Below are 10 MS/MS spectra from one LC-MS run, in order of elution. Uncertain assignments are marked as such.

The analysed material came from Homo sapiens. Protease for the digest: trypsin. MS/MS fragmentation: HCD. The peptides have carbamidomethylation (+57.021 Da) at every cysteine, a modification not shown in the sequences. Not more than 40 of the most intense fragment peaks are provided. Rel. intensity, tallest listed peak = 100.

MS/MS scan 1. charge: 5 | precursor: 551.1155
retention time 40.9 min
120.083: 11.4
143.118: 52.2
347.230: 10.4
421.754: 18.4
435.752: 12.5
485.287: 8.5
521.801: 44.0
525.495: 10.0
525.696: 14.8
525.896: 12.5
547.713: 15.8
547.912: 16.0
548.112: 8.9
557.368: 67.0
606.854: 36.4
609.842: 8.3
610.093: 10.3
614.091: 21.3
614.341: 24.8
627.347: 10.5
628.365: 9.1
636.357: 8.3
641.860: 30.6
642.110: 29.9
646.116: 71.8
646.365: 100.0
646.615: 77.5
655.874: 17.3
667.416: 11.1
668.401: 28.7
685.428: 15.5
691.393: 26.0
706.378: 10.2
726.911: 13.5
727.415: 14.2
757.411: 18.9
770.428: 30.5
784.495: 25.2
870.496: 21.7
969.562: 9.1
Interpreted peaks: a2+ = 143.118, b10++ = 606.854, b11-NH3++ = 641.860, y12++ = 770.428, y10++ = 691.393, y9++ = 655.874, prec-NH3^5 iso1 = 547.912, prec-NH3^5 = 547.713, y11++ iso1 = 727.415, y11++ = 726.911, F immonium = 120.083, prec-NH3^5 iso2 = 548.112
Interpretation: GIFTRQRQPKSAAFLLRERYWK
Confidence in the match: about even, 60%
Next best: -

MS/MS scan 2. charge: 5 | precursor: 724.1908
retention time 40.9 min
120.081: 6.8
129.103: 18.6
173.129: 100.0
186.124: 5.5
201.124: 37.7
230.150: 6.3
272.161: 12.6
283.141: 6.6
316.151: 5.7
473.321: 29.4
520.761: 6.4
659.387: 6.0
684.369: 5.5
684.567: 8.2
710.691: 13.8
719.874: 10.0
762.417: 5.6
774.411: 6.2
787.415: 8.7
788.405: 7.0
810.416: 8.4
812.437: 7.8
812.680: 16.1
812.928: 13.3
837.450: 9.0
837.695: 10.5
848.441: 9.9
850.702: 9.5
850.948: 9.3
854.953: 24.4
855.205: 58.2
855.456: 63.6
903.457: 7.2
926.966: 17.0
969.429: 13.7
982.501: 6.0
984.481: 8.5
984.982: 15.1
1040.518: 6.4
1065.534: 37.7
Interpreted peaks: a2+ = 173.129, y18++ = 1065.534, b2+ = 201.124, y4+ = 473.321, y1-H2O+ = 129.103, y18+++ = 710.691, b3+ = 272.161, y13++ = 719.874, y21+++ = 810.416, y8+ = 903.457, y14++ = 788.405, F immonium = 120.081, y9++ = 520.761, y9+ = 1040.518, internal TK = 230.150, y7+ = 774.411, y6+ = 659.387, y2-H2O+ = 186.124
Interpretation: TVAVTKSQFLINGKPFYFHGVNKHEDADIRGK
Confidence in the match: highly likely, 90%
Next best: -

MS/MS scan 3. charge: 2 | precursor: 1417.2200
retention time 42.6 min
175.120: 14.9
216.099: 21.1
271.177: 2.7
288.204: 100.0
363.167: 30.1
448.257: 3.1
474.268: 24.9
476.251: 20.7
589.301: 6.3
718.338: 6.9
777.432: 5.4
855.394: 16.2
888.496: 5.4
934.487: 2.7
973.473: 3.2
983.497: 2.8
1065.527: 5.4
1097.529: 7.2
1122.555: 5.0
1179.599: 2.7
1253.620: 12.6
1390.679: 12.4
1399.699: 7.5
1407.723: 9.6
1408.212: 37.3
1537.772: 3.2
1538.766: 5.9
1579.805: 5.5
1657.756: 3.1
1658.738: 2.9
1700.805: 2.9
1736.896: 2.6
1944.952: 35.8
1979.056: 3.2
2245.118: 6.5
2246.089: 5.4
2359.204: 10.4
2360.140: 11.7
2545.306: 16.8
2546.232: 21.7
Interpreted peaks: y2+ = 288.204, prec-NH3++ = 1408.212, y16+ = 1944.952, b3+ = 363.167, y4+ = 474.268, b2+ = 216.099, b4+ = 476.251, y7+ = 855.394, y1+ = 175.120, y11+ = 1253.620, y12+ = 1390.679, b20+ = 2359.204, prec-H2O++ = 1407.723, y9+ = 1097.529, y6+ = 718.338, y5+ = 589.301, y13+ iso1 = 1538.766, b13+ = 1579.805, b8+ = 888.496, y18++ = 1065.527, b19++ = 1122.555, y13+ = 1537.772, a4+ = 448.257, y14+ = 1700.805, y8+ = 983.497, y2-NH3+ = 271.177
Interpretation: SQFLINGKPFYFHGVNKHEDADIR isolated at M+1
Confidence in the match: highly likely, 85%
Next best: -

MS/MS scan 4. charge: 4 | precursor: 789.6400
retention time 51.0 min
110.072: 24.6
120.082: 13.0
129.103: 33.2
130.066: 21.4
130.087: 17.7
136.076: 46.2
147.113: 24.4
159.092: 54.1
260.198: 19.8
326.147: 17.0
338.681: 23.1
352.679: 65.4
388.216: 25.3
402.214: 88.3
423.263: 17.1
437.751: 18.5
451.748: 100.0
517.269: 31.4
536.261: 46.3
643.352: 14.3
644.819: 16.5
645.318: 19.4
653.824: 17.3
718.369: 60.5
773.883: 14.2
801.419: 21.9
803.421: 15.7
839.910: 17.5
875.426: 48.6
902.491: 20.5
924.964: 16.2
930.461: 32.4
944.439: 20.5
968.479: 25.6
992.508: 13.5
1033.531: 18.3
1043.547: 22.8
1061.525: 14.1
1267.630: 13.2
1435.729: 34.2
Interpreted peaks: y13++ = 718.369, W immonium = 159.092, y16++ = 875.426, Y immonium = 136.076, y13+ = 1435.729, y1-H2O+ = 129.103, y8+ = 930.461, y18++ = 968.479, H immonium = 110.072, y1+ = 147.113, y9+ = 1043.547, y7+ = 801.419, y2+ = 260.198, y1-NH3+ = 130.087, y15++ = 839.910, y3+ = 423.263, y17++ = 924.964, y5+ = 643.352, y14-H2O++ = 773.883, y19++ = 1061.525, y11+ = 1267.630
Interpretation: [Acetyl]-DKNHPAVVMWSVANEPASHLESAGYYLK
Confidence in the match: almost certain, 99%
Next best: -

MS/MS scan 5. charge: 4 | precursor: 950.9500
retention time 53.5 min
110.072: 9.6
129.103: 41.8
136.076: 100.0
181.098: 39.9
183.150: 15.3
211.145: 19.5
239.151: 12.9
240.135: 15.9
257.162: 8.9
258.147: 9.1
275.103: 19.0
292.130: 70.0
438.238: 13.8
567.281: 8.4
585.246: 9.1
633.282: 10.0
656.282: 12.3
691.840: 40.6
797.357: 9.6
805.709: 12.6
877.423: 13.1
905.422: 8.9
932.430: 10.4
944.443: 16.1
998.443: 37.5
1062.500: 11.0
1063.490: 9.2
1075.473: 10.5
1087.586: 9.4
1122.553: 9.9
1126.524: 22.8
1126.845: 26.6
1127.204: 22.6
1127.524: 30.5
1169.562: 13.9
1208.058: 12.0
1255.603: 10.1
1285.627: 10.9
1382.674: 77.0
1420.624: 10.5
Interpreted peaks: Y immonium = 136.076, y11+ = 1382.674, internal YGA = 292.130, y1-H2O+ = 129.103, y11++ = 691.840, y7+ = 944.443, y3+ = 438.238, y10+ = 1285.627, y8+ = 1075.473, H immonium = 110.072, y2-NH3+ = 258.147, y2-H2O+ = 257.162, y4+ = 567.281
Interpretation: [Acetyl]-YQKPIIQSEYGAETIAGFHQDPPLMFTEEYQK
Confidence in the match: about even, 55%
Next best: YQK[Acetyl]PIIQSEYGAETIAGFHQDPPLMFTEEYQK - less likely, 35%
The site of the modification is ambiguous.

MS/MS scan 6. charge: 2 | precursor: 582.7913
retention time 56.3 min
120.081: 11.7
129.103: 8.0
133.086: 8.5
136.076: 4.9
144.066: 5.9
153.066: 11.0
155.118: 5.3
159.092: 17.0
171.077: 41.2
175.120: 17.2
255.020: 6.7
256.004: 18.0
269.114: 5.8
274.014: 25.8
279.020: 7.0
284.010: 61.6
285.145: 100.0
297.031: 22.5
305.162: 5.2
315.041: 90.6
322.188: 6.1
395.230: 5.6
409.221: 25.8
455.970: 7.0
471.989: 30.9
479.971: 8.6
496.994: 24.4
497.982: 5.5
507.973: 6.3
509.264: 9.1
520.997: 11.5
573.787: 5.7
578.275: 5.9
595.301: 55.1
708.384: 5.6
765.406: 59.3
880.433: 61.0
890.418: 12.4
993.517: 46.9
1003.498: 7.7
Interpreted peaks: b2+ = 285.145, y7+ = 880.433, y6+ = 765.406, y4+ = 595.301, y8+ = 993.517, y3+ = 409.221, y1+ = 175.120, W immonium = 159.092, F immonium = 120.081, y2+ = 322.188, a1+ = 144.066, y4-NH3+ = 578.275, prec-H2O++ = 573.787, y5+ = 708.384, y2-NH3+ = 305.162
Interpretation: [Acetyl]-ELDGLWSFR
Confidence in the match: almost certain, 99%
Next best: -

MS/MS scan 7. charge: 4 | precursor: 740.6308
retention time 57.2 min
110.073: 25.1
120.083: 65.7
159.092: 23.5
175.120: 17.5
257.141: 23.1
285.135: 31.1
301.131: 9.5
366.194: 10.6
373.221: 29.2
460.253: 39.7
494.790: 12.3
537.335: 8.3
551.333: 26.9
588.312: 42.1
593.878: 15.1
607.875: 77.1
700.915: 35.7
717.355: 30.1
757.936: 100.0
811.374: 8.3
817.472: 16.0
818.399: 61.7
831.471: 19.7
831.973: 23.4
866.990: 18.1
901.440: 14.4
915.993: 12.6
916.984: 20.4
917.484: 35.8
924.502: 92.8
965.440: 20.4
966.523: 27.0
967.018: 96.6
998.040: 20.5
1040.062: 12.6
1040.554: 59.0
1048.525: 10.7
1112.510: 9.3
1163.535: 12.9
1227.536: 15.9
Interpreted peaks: b12++ = 757.936, b15++ = 924.502, b10++ = 607.875, F immonium = 120.083, y7+ = 818.399, y5+ = 588.312, y4+ = 460.253, b11++ = 700.915, y6+ = 717.355, y3+ = 373.221, b9++ = 551.333, W immonium = 159.092, b13++ iso1 = 831.973, b16++ = 998.040, y8+ = 965.440, b13++ = 831.471, b14++ = 866.990, y1+ = 175.120, y10+ = 1227.536, y8-CH4SO+ = 901.440, y10-CH4SO+ = 1163.535, b15-NH3++ = 915.993, b8++ = 494.790, internal WN = 301.131, y9+ = 1112.510
Interpretation: RRKYVVGELIWNFADFM[Oxidation]TEQSPTR
Confidence in the match: almost certain, 99%
Next best: -

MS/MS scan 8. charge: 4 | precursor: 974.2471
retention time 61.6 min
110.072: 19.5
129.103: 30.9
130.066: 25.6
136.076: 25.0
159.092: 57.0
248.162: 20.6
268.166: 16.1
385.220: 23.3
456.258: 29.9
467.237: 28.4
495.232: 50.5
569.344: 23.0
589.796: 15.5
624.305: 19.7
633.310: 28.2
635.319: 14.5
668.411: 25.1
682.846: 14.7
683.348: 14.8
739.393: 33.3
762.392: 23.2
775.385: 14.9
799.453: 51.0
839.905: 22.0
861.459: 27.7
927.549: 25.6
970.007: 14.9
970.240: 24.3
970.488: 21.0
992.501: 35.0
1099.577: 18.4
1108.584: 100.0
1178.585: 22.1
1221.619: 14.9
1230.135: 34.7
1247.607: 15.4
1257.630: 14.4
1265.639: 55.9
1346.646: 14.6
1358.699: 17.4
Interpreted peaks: y20++ = 1108.584, W immonium = 159.092, y23++ = 1265.639, y7+ = 799.453, b4+ = 495.232, b9+ = 992.501, y22++ = 1230.135, y20+++ = 739.393, y1-H2O+ = 129.103, y4+ = 456.258, a4+ = 467.237, b11++ = 633.310, b8+ = 861.459, y8+ = 927.549, y6+ = 668.411, Y immonium = 136.076, y3+ = 385.220, b7+ = 762.392, y5+ = 569.344, b10+ = 1178.585, b15++ = 839.905, y2+ = 248.162, b11-H2O++ = 624.305, H immonium = 110.072, y20-H2O++ = 1099.577, y25++ = 1358.699, internal PAV = 268.166, b10++ = 589.796, b11-H2O+ = 1247.607, b14++ = 775.385, y22-NH3++ = 1221.619, b12++ iso1 = 683.348, b12++ = 682.846, internal PASHLE = 635.319
Interpretation: DKNHPAVVMWSVANEPASHLESAGYYLKMVIAHTK
Confidence in the match: almost certain, 99%
Next best: -

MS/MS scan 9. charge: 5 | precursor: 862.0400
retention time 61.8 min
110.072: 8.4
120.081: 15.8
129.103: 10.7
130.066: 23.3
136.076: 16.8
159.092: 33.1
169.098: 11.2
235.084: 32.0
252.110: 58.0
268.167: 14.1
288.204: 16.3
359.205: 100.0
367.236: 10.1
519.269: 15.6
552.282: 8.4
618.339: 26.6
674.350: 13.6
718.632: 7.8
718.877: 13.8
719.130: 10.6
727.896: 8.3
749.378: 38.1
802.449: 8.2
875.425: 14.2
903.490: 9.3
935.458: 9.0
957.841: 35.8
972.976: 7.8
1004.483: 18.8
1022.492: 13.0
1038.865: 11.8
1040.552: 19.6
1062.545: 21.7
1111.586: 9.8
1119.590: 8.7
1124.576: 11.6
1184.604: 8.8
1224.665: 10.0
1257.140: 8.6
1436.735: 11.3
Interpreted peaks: y3+ = 359.205, b2+ = 252.110, b7+ = 749.378, y26+++ = 957.841, W immonium = 159.092, b2-NH3+ = 235.084, b6+ = 618.339, y29+++ = 1062.545, y9+ = 1040.552, b9-H2O+ = 1004.483, Y immonium = 136.076, b5+ = 519.269, internal PAV = 268.167, y6+ = 674.350, b9+ = 1022.492, y28+++ = 1038.865, y31+++ = 1124.576, internal PA = 169.098, internal PAVV = 367.236, y11+ = 1224.665, y10+ = 1111.586, y8+ = 903.490, b8+ = 935.458, H immonium = 110.072, b10-H2O++ = 552.282, y13++ = 727.896, y7+ = 802.449
Interpretation: NHPAVVMWSVANEPASHLESAGYYLKMVIAHTKSLDPSR
Confidence in the match: highly likely, 90%
Next best: -

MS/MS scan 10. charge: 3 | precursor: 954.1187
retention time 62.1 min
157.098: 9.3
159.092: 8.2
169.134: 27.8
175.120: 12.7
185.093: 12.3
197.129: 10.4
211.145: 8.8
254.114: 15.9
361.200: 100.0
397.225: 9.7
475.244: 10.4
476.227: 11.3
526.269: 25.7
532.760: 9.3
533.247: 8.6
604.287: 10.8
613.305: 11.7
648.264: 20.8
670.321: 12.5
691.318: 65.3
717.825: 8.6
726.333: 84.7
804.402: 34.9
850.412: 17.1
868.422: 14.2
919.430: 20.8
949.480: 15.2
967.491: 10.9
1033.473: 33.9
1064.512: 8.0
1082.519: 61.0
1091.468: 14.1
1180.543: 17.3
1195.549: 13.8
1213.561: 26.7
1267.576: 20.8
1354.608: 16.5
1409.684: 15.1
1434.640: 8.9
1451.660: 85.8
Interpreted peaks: y2+ = 361.200, y12+ = 1451.660, y12++ = 726.333, y5+ = 691.318, b10+ = 1082.519, y6+ = 804.402, y8+ = 1033.473, internal PV-CO = 169.134, b11+ = 1213.561, b4+ = 526.269, y7+ = 919.430, y10+ = 1267.576, internal PSSFND = 648.264, y9+ = 1180.543, b8-H2O+ = 850.412, y11+ = 1354.608, b9-H2O+ = 949.480, b13+ = 1409.684, b8+ = 868.422, b11-H2O+ = 1195.549, y1+ = 175.120, b6+ = 670.321, internal PS = 185.093, b5+ = 613.305, y3+ = 476.227, b9+ = 967.491, y4+ = 604.287, internal PV = 197.129, b3+ = 397.225, internal PS-CO = 157.098, y12-NH3+ = 1434.640, b2+ = 211.145, y12-NH3++ = 717.825, W immonium = 159.092, b10-H2O+ = 1064.512
Interpretation: PLWESGPTVDMPVPSSFNDISQDWR
Confidence in the match: almost certain, 99%
Next best: -